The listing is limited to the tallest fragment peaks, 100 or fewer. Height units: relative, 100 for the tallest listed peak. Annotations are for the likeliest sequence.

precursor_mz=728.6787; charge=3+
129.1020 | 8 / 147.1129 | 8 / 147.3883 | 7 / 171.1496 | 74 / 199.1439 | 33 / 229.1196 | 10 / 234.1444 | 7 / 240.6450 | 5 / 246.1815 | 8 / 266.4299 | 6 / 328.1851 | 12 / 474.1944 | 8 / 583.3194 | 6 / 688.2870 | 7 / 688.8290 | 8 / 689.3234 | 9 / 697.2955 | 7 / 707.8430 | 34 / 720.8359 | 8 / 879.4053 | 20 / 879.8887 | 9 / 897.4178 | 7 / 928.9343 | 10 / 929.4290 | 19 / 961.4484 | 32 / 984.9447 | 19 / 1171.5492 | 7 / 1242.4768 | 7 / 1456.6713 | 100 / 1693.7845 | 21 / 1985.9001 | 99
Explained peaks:
147.11	y1
234.14	y2
688.83	y12 2+
879.41	y15 2+
928.93	y16 2+
1985.90	y17
199.14	b2
328.19	b3
129.10	y1-H2O
1693.78	y15-CH4SO
984.94	y17-NH3 2+
171.15	a2
229.12	internal VE
929.43	y16 2+ isotope
Call: VVEVDEHPRPDTNSDM(+15.99)LSK (highly likely, 90%)
Mods: oxidation on M16 | Monoisotopic mass: 2183.0165 Da | Precursor mass error: -1.0 ppm | Cleavages seen: 6 of 18 | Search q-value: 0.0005 | From protein: 3-ketoacyl-CoA thiolase, mitochondrial-like (LOC113502219, A0A7E5WH75) | Residues: 220-238 | Observed mass: 2183.014 Da

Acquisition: Species listed for the study: Spodoptera frugiperda and Trichoplusia ni. Conditions of this sample: strain: High Five; material: cells; extract: tryptic peptides, high pH reversed-phase prefractionated; method: MaxQuant Andromeda peak list, HCD FTMS. The proteins were cleaved with trypsin. Fragment m/z values are singly charged equivalents where a charge could be assigned, and as recorded otherwise.